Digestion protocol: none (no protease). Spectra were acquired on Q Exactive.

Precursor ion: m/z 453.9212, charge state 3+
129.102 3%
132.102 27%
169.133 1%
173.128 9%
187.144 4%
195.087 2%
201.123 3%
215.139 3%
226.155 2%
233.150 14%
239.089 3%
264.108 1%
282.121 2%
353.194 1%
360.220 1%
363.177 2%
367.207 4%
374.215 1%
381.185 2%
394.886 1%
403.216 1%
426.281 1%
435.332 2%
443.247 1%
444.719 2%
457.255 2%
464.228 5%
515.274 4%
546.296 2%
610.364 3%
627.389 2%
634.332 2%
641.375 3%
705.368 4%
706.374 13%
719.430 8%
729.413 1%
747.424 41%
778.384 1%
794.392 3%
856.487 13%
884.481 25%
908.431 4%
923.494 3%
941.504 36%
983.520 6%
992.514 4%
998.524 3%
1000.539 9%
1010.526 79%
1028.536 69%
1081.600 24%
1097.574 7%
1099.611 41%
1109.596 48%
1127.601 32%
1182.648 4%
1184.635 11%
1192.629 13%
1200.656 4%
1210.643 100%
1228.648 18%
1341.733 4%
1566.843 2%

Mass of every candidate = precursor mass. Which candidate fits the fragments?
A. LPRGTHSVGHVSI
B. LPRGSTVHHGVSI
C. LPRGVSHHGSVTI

Answer: C, LPRGVSHHGSVTI.

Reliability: firm
Ion assignments: y1 (132.102) | VT-CO internal (173.128) | HG internal (195.087) | VT internal (201.123) | y2-H2O (215.139) | y2 (233.150) | HGS-H2O internal (264.108) | HGS internal (282.121) | b7^2 (374.215) | GVSH internal (381.185) | b6 (610.364) | a7 (719.430) | b7-H2O (729.413) | b7 (747.424) | a8 (856.487) | b8 (884.481) | b9-H2O (923.494) | b9 (941.504) | a10 (1000.539) | b10-H2O (1010.526) | b10 (1028.536) | a11 (1099.611) | b11-H2O (1109.596) | b11 (1127.601) | a12 (1200.656) | b12-H2O (1210.643) | b12 (1228.648)